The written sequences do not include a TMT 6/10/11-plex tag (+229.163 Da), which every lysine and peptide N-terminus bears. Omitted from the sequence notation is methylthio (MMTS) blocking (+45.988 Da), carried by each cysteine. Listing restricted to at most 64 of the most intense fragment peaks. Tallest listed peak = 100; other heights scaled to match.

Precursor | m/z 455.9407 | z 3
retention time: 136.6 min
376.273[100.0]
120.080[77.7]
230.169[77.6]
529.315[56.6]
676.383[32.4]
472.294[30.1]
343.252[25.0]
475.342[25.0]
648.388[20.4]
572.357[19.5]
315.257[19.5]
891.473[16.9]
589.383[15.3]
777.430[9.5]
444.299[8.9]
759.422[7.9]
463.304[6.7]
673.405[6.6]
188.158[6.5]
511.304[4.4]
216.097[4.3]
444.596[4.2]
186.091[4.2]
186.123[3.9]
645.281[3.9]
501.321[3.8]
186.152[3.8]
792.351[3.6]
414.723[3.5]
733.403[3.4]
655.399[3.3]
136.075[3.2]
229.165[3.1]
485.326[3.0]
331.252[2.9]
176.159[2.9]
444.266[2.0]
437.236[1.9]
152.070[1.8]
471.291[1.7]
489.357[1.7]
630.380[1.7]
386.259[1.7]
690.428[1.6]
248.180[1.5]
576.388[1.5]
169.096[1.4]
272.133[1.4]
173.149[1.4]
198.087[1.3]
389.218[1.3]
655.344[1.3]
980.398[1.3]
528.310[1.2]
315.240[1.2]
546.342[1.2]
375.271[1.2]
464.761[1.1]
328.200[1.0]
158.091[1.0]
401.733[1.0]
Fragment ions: y1 +K 376.273, y2 +V 475.342, y3 +N 589.383, y4 +T 690.428, b1 +I 343.252, b2 +E 472.294, b3 +G 529.315, b4 +F 676.383, b5 +T 777.430, b6 +N 891.473, y3-NH3 572.357, y4-NH3 673.405, b3-H2O 511.304, b5-H2O 759.422, a1 315.257, a2 444.299, a3 501.321, a4 648.388, internal TN-H2O 198.087, internal TN 216.097, imm. F 120.080, cleaved tag 230.169
Matches:
1. IEGFTNVK | 99%
Calculated monoisotopic mass: 1364.8069 Da
Error: -4.9 ppm
Neutral mass: 1364.800 Da
Residues whose order the peaks leave open: none

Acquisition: The study's record names Mus musculus and Rattus norvegicus. Enzyme used for proteolysis: trypsin. The mass spectrometer used for acquisition was Q Exactive HF.